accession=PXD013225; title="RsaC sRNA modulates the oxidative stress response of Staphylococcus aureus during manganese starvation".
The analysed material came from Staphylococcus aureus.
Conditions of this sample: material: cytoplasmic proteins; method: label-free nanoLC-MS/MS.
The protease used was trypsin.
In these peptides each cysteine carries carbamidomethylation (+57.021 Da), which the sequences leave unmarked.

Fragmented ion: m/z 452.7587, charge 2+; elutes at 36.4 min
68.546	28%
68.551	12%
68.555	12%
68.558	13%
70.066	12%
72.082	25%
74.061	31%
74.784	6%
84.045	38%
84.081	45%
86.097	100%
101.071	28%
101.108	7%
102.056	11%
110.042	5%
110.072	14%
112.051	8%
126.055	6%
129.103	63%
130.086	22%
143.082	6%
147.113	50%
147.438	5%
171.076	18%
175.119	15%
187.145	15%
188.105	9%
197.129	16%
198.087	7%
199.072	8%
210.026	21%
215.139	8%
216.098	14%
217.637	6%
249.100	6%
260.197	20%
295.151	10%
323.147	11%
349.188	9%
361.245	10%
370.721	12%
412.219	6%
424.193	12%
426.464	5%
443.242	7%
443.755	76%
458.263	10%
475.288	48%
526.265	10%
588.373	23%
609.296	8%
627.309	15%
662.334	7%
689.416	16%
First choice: QSTINTIK (99%)
Error: +0.3 ppm | Matched intensity: 69% | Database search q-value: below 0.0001 | Precursor neutral mass: 903.503 Da | Order not fixed by the main ion series: Q1-S2
What each peak is: {"imm. T": 74.061, "imm. Q-NH3": 84.045, "imm. K-NH3": 84.081, "imm. L/I": 86.097, "a1+": 101.071, "imm. K": 101.108, "y1-H2O+": 129.103, "y1-NH3+": 130.086, "y1+": 147.113, "internal-TI-CO": 187.145, "a2+": 188.105, "internal-TI-H2O": 197.129, "b2-H2O+": 198.087, "b2-NH3+": 199.072, "internal-TI": 215.139, "b2+": 216.098, "y2+": 260.197, "y3+": 361.245, "b4-H2O+": 412.219, "p-H2O++": 443.755, "y4-NH3+": 458.263, "y4+": 475.288, "b5-H2O+": 526.265, "y5+": 588.373, "b6-H2O+": 627.309, "y6+": 689.416}